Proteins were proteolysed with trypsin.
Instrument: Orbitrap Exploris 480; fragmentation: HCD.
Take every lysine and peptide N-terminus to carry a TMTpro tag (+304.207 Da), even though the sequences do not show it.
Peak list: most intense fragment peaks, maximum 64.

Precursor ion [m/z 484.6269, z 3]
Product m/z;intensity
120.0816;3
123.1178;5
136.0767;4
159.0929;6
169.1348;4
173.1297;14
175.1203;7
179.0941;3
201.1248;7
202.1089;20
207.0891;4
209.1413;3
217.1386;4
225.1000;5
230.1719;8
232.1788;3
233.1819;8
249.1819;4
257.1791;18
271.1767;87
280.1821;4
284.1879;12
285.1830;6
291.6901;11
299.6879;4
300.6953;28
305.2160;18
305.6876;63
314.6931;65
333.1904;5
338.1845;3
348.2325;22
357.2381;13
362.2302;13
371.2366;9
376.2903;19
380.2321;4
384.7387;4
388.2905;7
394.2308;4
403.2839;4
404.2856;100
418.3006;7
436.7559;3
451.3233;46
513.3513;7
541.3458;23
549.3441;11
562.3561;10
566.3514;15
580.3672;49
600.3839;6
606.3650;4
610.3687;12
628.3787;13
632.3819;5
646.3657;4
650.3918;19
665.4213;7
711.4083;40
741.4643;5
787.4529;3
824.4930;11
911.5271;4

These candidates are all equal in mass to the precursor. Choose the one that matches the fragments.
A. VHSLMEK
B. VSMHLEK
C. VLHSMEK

Selected: A, VHSLMEK. How many b and y ions does each candidate match? 13 for A, 4 for B and 7 for C.

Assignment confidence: near certain
Fragment ions:
- int(SL-CO), 173.1297
- int(SL), 201.1248
- int(HS-H2O), 207.0891
- int(HS), 225.1000
- b2++, 271.1767
- cleaved tag, 305.2160
- b3-H2O++, 305.6876
- b3++, 314.6931
- int(HSL), 338.1845
- b4-H2O++, 362.2302
- b4++, 371.2366
- a1, 376.2903
- b1, 404.2856
- b5++, 436.7559
- y1, 451.3233
- a2, 513.3513
- b2, 541.3458
- y2-H2O, 562.3561
- y2, 580.3672
- a3, 600.3839
- b3-H2O, 610.3687
- b3, 628.3787
- y3, 711.4083
- b4, 741.4643
- y4, 824.4930
- y5, 911.5271